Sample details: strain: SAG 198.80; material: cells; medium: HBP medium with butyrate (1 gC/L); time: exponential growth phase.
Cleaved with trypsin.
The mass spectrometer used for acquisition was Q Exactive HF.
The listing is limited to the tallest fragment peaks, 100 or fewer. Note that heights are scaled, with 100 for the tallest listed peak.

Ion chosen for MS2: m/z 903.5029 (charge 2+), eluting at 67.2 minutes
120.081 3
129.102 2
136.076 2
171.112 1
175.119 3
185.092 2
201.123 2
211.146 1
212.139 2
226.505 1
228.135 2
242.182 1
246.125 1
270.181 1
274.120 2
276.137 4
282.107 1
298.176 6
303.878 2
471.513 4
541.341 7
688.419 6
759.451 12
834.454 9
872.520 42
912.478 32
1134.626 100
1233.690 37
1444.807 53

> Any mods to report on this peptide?
Yes - acetylation on the N-terminus and oxidation on M4.

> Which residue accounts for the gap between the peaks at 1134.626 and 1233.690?
The distance between the peaks is 99.064, which fits the residue mass of valine (V), 99.068.

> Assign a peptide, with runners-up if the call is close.
(+42.01)-AAIM(+15.99)KVFDLAFGPVIR (0.99)

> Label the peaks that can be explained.
- 175.119: y1
- 541.341: y5
- 688.419: y6
- 759.451: y7
- 872.520: y8
- 1134.626: y10
- 1233.690: y11
- 185.092: b2
- 298.176: b3
- 270.181: a3
- 276.137: internal-M(+15.99)K
- 120.081: imm. F

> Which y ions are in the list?
y1, y5, y6, y7, y8, y10 and y11.